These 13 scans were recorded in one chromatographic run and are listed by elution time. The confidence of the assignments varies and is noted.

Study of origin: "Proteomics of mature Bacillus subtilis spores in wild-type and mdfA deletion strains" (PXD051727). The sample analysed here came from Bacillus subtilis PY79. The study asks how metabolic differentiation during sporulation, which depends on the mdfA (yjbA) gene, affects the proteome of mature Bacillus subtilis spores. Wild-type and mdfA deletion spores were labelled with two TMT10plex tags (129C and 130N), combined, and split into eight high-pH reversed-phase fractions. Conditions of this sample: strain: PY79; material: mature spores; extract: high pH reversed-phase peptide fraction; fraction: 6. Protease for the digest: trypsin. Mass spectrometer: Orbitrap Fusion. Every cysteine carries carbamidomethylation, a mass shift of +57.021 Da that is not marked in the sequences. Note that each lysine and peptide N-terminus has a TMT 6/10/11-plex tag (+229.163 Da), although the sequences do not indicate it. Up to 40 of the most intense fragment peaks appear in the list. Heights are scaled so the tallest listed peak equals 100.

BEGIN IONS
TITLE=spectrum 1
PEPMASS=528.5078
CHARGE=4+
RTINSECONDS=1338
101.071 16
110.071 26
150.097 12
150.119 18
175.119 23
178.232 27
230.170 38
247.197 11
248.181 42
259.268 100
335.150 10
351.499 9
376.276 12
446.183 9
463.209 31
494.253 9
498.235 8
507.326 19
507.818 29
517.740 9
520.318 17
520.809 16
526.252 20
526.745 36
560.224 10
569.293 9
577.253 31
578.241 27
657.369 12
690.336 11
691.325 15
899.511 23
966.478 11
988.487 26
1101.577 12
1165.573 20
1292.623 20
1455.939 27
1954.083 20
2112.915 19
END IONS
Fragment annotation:
y1+ +R	175.119
y2+ +C	335.150
y3+ +Q	463.209
y4+ +N	577.253
y5+ +L	690.336
b6++	498.235
b7++ +G	526.745
b7+++	351.499
b8+ +L	1165.573
y3-NH3+	446.183
y4-NH3+	560.224
b7-CH4SO+	988.487
b7-H2O++	517.740
Imm-Q	101.071
Imm-H	110.071
tag ion	230.170
Peptide call: M[+15.9949]HN[+0.9840]TQHGLQQLNQCR - 75%; else M[+15.9949]HNTQ[+0.9840]HGLQQLNQCR - 20%
Too few site-determining ions to place the modification firmly.
Organism: Bacillus subtilis
Neutral mass: 2110.002 Da

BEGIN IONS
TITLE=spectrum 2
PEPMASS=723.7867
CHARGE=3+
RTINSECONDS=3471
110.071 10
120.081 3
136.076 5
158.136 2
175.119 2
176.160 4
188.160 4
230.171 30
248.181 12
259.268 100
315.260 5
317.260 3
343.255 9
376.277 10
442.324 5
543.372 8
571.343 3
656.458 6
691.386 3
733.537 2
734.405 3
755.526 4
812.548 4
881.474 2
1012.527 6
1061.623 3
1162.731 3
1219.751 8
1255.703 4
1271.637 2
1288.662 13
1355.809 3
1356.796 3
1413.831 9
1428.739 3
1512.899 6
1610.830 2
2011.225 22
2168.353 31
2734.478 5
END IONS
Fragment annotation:
y1+ +K	376.277
y2+ +K	733.537
y8+	1355.809
b1+ +L	343.255
b2+ +V	442.324
b3+ +T	543.372
b4+ +I	656.458
b5+ +V	755.526
b6+ +G	812.548
a1+	315.260
Imm-H	110.071
tag ion	230.171
Peptide call: LVTIVGHGAEEVKK via the M+2 peak - 99%
Mods: only the fixed ones
Formula: C90[13C]12H174N21[15N]3O26
Bonds covered: 8 of 13
Organism: Bacillus subtilis
Neutral mass: 2168.338 Da (M+2 peak)
Order not fixed by the main ion series: H7-V12

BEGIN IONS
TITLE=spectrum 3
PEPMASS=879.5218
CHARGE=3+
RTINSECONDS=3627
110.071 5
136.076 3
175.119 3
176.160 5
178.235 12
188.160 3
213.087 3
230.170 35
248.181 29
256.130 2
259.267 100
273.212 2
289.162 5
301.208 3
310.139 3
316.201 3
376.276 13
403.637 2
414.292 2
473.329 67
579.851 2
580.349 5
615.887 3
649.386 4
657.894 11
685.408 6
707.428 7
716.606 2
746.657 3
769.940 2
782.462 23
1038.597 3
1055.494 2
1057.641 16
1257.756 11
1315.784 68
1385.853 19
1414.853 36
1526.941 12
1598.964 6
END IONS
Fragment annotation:
y1+ +K	376.276
y2+ +P	473.329
y4+ +PD	685.408
y5+ +P	782.462
b1+ +A	301.208
b2+ +L	414.292
b6+	1057.641
b7++ +T	579.851
b8+ +V	1257.756
b9++ +G	657.894
b10++ +V	707.428
b11+ +I	1526.941
b9-NH3++	649.386
a1+	273.212
int. PAS	256.130
int. PPD	310.139
tag ion	230.170
b7++ iso1	580.349
Peptide call: ALNKGDTVGVIAPASPPDPK via the M+2 peak - 99%
Mods: only the fixed ones
Formula: C110[13C]12H203N26[15N]3O34
Bonds covered: 12 of 19
Organism: Bacillus subtilis
Neutral mass: 2635.544 Da (M+2 peak)
Order not fixed by the main ion series: N3-D6, A12-S15, P17-D18

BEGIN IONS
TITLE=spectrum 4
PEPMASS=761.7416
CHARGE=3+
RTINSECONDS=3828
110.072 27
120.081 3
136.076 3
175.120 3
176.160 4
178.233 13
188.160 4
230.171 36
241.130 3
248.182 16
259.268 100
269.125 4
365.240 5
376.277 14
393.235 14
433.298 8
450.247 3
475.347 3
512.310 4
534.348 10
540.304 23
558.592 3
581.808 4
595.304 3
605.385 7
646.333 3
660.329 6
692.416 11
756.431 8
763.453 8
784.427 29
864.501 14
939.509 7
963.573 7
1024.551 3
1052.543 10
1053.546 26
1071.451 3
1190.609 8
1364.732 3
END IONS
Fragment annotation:
y1+ +K	376.277
y2+ +G	433.298
y3+ +T	534.348
y4+ +A	605.385
y5+ +S	692.416
y6+ +A	763.453
y7+ +T	864.501
y8+ +V	963.573
b1+ +Y	393.235
b2+ +F	540.304
b4+ +PF	784.427
b7+ +PGN	1052.543
b8++ +H	595.304
a1+	365.240
a2+	512.310
a4+	756.431
a7+	1024.551
int. PGN	269.125
Imm-H	110.072
Imm-F	120.081
Imm-Y	136.076
tag ion	230.171
b7+ iso1	1053.546
Peptide call: YFPFPGNHEVTASATGK via the M+2 peak - 99%
Mods: only the fixed ones
Formula: C100[13C]8H159N23[15N]2O29
Bonds covered: 13 of 16
Organism: Bacillus subtilis
Neutral mass: 2282.203 Da (M+2 peak)
Order not fixed by the main ion series: P3-F4, P5-N7

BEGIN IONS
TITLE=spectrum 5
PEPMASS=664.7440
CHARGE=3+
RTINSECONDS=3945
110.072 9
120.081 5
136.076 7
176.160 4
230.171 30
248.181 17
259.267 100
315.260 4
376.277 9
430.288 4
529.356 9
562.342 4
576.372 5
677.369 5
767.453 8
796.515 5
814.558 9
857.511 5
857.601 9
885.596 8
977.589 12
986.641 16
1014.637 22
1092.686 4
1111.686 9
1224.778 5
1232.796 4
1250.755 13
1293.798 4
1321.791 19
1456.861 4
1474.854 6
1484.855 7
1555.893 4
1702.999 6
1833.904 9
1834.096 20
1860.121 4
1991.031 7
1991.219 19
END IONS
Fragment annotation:
y4+	767.453
y6+ +PI	977.589
b3+ +LKN	814.558
b4+ +A	885.596
b5+ +E	1014.637
b6+ +P	1111.686
b7+ +I	1224.778
b10+ +YKD	1860.121
a1+	315.260
a4+	857.601
a5+	986.641
parent+	1991.219
Imm-Y	136.076
tag ion	230.171
Peptide call: LKNAEPIYKDL via the M+1 peak - 99%
Mods: only the fixed ones
Formula: C84[13C]12H158N17[15N]3O24
Bonds covered: 6 of 10
Organism: Bacillus subtilis
Neutral mass: 1991.210 Da (M+1 peak)
Order not fixed by the main ion series: L1-N3, Y8-D10

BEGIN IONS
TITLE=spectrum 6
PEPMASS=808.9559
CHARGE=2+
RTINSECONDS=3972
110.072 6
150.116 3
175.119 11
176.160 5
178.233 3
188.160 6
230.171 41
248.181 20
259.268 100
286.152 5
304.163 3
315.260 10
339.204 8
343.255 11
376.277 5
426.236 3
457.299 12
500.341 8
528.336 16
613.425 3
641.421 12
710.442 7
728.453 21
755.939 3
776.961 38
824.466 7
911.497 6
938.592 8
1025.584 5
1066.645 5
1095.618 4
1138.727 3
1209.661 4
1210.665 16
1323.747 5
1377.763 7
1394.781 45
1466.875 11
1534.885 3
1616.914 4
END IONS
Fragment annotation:
y1+ +R	175.119
y2+ +E	304.163
b1+ +L	343.255
b2+ +N	457.299
b3+ +A	528.336
b4+ +L	641.421
b5+ +S	728.453
b7+ +PL	938.592
b8+ +Q	1066.645
y2-H2O+	286.152
y7-CH4SO+	824.466
y8-CH4SO+	911.497
y10-CH4SO+	1095.618
y11-CH4SO+	1209.661
b5-H2O+	710.442
a1+	315.260
a3+	500.341
a4+	613.425
int. PLQ	339.204
int. SPLQ	426.236
tag ion	230.171
y11-CH4SO+ iso1	1210.665
Peptide call: LNALSPLQVM[+15.9949]ER via the M+1 peak - 99%
Mods: oxidation on M10
Formula: C67[13C]4H123N18[15N]O21S
Bonds covered: 9 of 11
Organism: Bacillus subtilis
Neutral mass: 1615.897 Da (M+1 peak)
Order not fixed by the main ion series: P6-L7, V9-M10

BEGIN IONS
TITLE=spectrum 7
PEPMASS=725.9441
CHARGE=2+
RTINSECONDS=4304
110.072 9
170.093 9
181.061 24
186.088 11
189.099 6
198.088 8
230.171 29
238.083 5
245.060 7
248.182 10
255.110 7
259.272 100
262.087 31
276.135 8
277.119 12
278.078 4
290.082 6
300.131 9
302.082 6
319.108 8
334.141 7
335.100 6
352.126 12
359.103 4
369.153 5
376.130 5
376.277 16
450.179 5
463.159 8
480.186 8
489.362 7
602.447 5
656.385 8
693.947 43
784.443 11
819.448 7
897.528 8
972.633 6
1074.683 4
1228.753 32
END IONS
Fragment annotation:
y1+ +K	376.277
y2+ +L	489.362
y3+ +L	602.447
y6+ +LEQ	972.633
b4-CH4SO+	656.385
b5-CH4SO+	784.443
b6-CH4SO+	897.528
tag ion	230.171
Peptide call: M[+15.9949]TLEQLLK via the M+1 peak - 75%
Neutral mass: 1449.874 Da (M+1 peak)

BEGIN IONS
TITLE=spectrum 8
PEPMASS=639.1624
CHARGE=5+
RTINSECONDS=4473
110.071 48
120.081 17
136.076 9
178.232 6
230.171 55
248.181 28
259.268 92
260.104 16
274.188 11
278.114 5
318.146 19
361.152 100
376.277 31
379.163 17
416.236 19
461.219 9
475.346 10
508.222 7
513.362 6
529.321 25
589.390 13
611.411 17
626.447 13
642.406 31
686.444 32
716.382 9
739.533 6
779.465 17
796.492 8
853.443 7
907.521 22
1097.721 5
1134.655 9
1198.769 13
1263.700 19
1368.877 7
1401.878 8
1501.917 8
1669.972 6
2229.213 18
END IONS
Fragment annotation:
y1+ +K	376.277
y2+ +V	475.346
y3+ +N	589.390
y4+ +P	686.444
b2+ +AD	416.236
b3+ +L	529.321
b4+ +I	642.406
b5+ +H	779.465
b6+ +Q	907.521
b8+ +IN	1134.655
b9+ +E	1263.700
b15+	2229.213
int. ENKD	716.382
Imm-H	110.071
Imm-Y	136.076
tag ion	230.171
Peptide call: ADLIHQINELHENKDYLPNVK via the M+1 peak - 95%
Mods: only the fixed ones
Formula: C135[13C]12H235N34[15N]3O41
Bonds covered: 12 of 20
Organism: Bacillus subtilis
Neutral mass: 3190.776 Da (M+1 peak)
Order not fixed by the main ion series: A1-D2, I7-N8, L10-D15, Y16-L17

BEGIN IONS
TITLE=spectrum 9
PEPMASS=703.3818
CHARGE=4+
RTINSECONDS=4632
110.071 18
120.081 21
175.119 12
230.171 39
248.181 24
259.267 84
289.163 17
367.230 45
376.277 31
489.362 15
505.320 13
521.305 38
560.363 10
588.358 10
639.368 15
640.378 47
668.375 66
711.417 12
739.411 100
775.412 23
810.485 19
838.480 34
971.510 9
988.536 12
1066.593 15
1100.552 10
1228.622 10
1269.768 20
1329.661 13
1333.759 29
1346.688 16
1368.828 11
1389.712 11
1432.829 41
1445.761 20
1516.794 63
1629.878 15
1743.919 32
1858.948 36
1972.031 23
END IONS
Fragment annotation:
y1+ +R	175.119
y2+ +N	289.163
y6+	775.412
y8+ +GR	988.536
y11+ +TQE	1346.688
y12+ +V	1445.761
y13+ +A	1516.794
y14+ +I	1629.878
y15+ +N	1743.919
y16+ +N[+0.9840]	1858.948
y17+ +L	1972.031
b1+ +H	367.230
b3+ +PG	521.305
b4+ +F	668.375
b5+ +A	739.411
b6+ +V	838.480
b8+ +LN[+0.9840]	1066.593
y8-NH3+	971.510
y9-NH3+	1100.552
y10-NH3+	1228.622
y11-NH3+	1329.661
a4+	640.378
a5+	711.417
a6+	810.485
Imm-H	110.071
Imm-F	120.081
tag ion	230.171
Peptide call: HPGFAVLN[+0.9840]NIAVTQEGRPLFENR via the M+1 peak - 85%
Mods: deamidation on N8
Formula: C123[13C]4H198N35[15N]O36
Bonds covered: 15 of 22
Organism: Bacillus subtilis
Neutral mass: 2809.498 Da (M+1 peak)
Order not fixed by the main ion series: P2-G3, T13-E15, G16-R17, P18-E21

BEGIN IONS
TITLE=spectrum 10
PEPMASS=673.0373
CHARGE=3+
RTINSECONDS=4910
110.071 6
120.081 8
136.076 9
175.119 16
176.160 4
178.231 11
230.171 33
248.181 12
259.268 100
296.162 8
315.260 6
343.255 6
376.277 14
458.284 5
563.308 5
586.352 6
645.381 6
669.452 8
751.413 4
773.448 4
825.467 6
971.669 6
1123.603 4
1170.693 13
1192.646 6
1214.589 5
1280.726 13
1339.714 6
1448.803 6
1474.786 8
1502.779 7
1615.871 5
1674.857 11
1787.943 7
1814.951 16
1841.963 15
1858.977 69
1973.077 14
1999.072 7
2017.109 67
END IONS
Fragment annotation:
y1+ +R	175.119
y6+	825.467
y14+	1674.857
b1+ +I	343.255
b9+	1192.646
b10+ +F	1339.714
b11+ +Y	1502.779
b12+ +I	1615.871
y10-NH3+	1214.589
a1+	315.260
a11+	1474.786
parent+	2017.109
Imm-F	120.081
Imm-Y	136.076
tag ion	230.171
Peptide call: ILTQTPTGEFYIINR with a sodium ion in place of a proton (+21.982 Da) (unlocalised) - 40%
Neutral mass: 2016.090 Da

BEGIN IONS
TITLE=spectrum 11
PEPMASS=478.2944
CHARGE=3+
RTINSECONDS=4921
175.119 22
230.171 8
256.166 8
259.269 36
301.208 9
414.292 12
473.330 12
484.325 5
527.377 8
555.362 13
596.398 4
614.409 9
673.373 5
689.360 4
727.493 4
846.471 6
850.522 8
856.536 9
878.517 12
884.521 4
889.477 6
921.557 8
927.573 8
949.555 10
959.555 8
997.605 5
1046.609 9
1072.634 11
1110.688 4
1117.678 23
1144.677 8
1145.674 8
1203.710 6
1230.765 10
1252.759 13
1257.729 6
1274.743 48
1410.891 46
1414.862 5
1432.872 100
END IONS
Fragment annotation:
y1+ +R	175.119
y4+ +PVL	484.325
y5+ +A	555.362
b1+ +A	301.208
b2+ +I	414.292
b3+ +L	527.377
b4+ +S	614.409
b5+ +L	727.493
b6+ +E[+21.9819]	878.517
b7+ +A	949.555
b8+ +P	1046.609
b9+ +V	1145.674
y6-NH3+	689.360
y8-NH3+	889.477
b4-H2O+	596.398
a6+	850.522
a7+	921.557
a9+	1117.678
parent+	1432.872
tag ion	230.171
Peptide call: AILSLEAPVLR + a sodium ion in place of a proton (+21.982 Da) (site open) - 90%
Organism: Bacillus subtilis
Neutral mass: 1431.861 Da

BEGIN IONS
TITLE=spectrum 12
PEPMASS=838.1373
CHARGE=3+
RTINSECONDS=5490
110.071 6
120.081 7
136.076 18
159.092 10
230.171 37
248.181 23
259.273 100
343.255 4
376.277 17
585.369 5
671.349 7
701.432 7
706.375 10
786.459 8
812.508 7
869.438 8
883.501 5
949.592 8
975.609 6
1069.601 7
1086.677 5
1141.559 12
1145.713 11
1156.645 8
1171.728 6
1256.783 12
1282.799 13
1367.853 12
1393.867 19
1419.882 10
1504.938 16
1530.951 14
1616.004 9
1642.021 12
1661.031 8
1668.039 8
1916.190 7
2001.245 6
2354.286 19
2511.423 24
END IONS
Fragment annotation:
y6+	671.349
y8+ +IV	883.501
y10+ +SV	1069.601
b9+	1156.645
Imm-W	159.092
tag ion	230.171
Peptide call: VLVTAEQGEWVSVIVPSQPSR via the M+2 peak - 60%
Neutral mass: 2511.390 Da (M+2 peak)

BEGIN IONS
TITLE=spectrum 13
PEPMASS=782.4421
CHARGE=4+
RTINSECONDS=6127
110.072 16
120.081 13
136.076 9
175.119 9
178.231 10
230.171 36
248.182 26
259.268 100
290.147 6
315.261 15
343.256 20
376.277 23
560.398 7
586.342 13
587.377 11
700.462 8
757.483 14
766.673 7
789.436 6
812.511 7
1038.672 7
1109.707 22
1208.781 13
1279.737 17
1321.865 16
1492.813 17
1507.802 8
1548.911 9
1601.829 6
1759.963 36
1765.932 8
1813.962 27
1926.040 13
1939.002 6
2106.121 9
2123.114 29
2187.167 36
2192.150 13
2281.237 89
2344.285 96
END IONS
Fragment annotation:
y1+ +K	376.277
y5+	1038.672
y6+ +A	1109.707
y7+ +V	1208.781
y8+ +L	1321.865
b1+ +I	343.256
b3+ +PF	587.377
b4+ +I	700.462
b5+ +G	757.483
a1+	315.261
Imm-F	120.081
tag ion	230.171
Peptide call: IPFIGPM[+15.9949]SENEDNILVATGFKK via the M+3 peak - 85%
Mods: oxidation on M7
Formula: C134[13C]12H234N29[15N]3O40S
Bonds covered: 9 of 21
Organism: Bacillus subtilis
Neutral mass: 3125.739 Da (M+3 peak)
Order not fixed by the main ion series: P2-F3, P6-I14, T18-K21